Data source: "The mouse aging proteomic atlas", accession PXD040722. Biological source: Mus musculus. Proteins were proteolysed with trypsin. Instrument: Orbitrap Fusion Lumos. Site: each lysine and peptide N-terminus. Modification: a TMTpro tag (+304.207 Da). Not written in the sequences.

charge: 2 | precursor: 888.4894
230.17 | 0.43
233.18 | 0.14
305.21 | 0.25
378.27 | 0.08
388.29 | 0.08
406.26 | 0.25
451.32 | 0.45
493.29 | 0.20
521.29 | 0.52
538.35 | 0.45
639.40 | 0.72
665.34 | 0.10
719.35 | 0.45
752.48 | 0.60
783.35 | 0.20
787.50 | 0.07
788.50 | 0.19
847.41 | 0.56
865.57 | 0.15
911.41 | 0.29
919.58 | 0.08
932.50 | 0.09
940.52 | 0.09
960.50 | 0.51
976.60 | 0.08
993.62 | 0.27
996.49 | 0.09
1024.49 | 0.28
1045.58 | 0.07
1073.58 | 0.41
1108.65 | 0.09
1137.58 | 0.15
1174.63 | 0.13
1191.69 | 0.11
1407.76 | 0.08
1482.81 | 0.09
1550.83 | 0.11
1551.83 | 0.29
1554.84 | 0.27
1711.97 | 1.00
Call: TDM(+15.99)DQIITSK
Confidence in the match: almost certain, 99%
Competing matches: none
Mods: oxidation on M3
Calculated monoisotopic mass: 1774.9632 Da
Precursor mass error: +0.6 ppm
Intensity explained: 70%
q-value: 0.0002
Organism: Mus musculus
Neutral mass: 1774.964 Da
Labelled peaks:
230.17 | 0.43 n/a
233.18 | 0.14 n/a
305.21 | 0.25 intact tag
378.27 | 0.08 a1
388.29 | 0.08 n/a
406.26 | 0.25 b1
451.32 | 0.45 y1
493.29 | 0.20 a2
521.29 | 0.52 b2
538.35 | 0.45 y2
639.40 | 0.72 y3
665.34 | 0.10 n/a
719.35 | 0.45 b4-CH4SO
752.48 | 0.60 y4
783.35 | 0.20 b4
787.50 | 0.07 n/a
788.50 | 0.19 n/a
847.41 | 0.56 b5-CH4SO
865.57 | 0.15 y5
911.41 | 0.29 b5
919.58 | 0.08 n/a
932.50 | 0.09 n/a
940.52 | 0.09 n/a
960.50 | 0.51 b6-CH4SO
976.60 | 0.08 y6-NH3
993.62 | 0.27 y6
996.49 | 0.09 a6
1024.49 | 0.28 b6
1045.58 | 0.07 n/a
1073.58 | 0.41 b7-CH4SO
1108.65 | 0.09 y7
1137.58 | 0.15 b7
1174.63 | 0.13 b8-CH4SO
1191.69 | 0.11 y8-CH4SO
1407.76 | 0.08 n/a
1482.81 | 0.09 n/a
1550.83 | 0.11 n/a
1551.83 | 0.29 n/a
1554.84 | 0.27 n/a
1711.97 | 1.00 n/a